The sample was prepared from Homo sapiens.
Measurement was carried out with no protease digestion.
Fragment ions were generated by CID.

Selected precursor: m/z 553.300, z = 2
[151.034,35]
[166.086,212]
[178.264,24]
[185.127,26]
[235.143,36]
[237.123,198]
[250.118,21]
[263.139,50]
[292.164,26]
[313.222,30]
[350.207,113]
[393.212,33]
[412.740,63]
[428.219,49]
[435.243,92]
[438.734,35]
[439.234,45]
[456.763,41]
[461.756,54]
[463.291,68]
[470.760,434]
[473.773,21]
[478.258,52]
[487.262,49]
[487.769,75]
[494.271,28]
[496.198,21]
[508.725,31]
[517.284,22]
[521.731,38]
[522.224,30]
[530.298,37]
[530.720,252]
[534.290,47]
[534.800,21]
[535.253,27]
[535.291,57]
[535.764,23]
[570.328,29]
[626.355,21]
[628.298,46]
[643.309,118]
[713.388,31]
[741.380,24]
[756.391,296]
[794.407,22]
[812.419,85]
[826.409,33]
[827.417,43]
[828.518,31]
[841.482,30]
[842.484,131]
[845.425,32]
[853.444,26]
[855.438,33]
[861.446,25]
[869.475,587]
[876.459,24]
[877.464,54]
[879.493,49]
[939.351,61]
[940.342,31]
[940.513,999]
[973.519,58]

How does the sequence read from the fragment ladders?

For precursor m/z 553.300 and charge 2+: neutral mass 1104.585 Da.

y ladder from the C-terminus, baseline water + proton = 19.018:
y1 166.086: +147.068 = F
y2 237.123: +71.037 = A
y3 350.207: +113.084 = L/I
y4 463.291: +113.084 = L/I
y5 626.355: +163.064 = Y
y6 713.388: +87.033 = S
The last y ion falls 392.20 short of MH+, which corresponds to a gap (residues unknown)

b series, read from the N-terminus, starting from a proton (1.007):
b2 292.164: +291.157 = possibly K + Y (order not shown)
b3 393.212: +101.048 = T
b5 643.309: +250.097 = possibly C + F, or S + Y (order not shown)
b6 756.391: +113.082 = L/I
b7 869.475: +113.084 = L/I
b8 940.513: +71.038 = A
Last b ion to whole peptide (MH+, less water): 147.07 = F

These steps get as far as [gap 291.157]TSYLLAF, leaving the gaps open. Mass does not tell L from I, so L stands for either.

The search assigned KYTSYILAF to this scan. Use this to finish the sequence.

KY weighs 291.158, for the gap of 291.157.
Calculated mass 1104.586 Da; observed 1104.585 Da.

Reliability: almost certain, 99%
Matched peaks: y1 at 166.086, y2 at 237.123, y3 at 350.207, y4 at 463.291, y5 at 626.355, y6 at 713.388, b2 at 292.164, b3 at 393.212, b5 at 643.309, b6 at 756.391, b7 at 869.475, b7++ at 435.243, b8 at 940.513, b8++ at 470.760, b8-H2O++ at 461.756, a7 at 841.482, internal LA at 185.127